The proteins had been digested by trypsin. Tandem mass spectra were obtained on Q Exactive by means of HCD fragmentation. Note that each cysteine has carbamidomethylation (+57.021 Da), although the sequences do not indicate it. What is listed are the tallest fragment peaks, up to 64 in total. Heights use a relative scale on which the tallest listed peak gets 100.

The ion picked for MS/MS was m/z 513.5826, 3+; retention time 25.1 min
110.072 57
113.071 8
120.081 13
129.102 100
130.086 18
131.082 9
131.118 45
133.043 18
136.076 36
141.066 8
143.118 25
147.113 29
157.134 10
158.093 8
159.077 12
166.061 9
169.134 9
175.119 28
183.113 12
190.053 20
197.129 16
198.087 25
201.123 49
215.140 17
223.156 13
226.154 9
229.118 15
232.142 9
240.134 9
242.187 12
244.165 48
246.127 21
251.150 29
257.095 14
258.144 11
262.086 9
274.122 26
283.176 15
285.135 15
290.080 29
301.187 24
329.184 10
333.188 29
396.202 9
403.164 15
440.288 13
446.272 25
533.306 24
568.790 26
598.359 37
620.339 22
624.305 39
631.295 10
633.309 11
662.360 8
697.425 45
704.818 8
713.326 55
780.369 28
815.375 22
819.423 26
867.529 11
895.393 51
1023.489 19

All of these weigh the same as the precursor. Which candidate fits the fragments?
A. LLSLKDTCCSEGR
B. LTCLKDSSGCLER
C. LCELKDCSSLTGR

Option: C; peptide: LCELKDCSSLTGR. Matching the b and y ions to the spectrum gives 3 for A, 3 for B and 14 for C.

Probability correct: 99%
Identified fragments: 133.04 C(cam) immonium | 158.09 y1-NH3 | 175.12 y1 | 232.14 y2 | 246.13 a2 | 274.12 b2 | 333.19 y3 | 403.16 b3 | 446.27 y4 | 533.31 y5 | 568.79 y10^2+ | 620.34 y6 | 624.31 y11-H2O^2+ | 633.31 y11^2+ | 704.82 y12-NH3^2+ | 713.33 y12^2+ | 780.37 y7 | 895.39 y8 | 1023.49 y9
Further peaks fit a co-eluting peptide: GTGIVSAPVPK, charge 2, m/z 513.30; its peaks: 147.11 y1 | 159.08 b2 | 244.17 y2 | 329.18 b4 | 440.29 y4 | 598.36 y6 | 697.43 y7 | 867.53 y9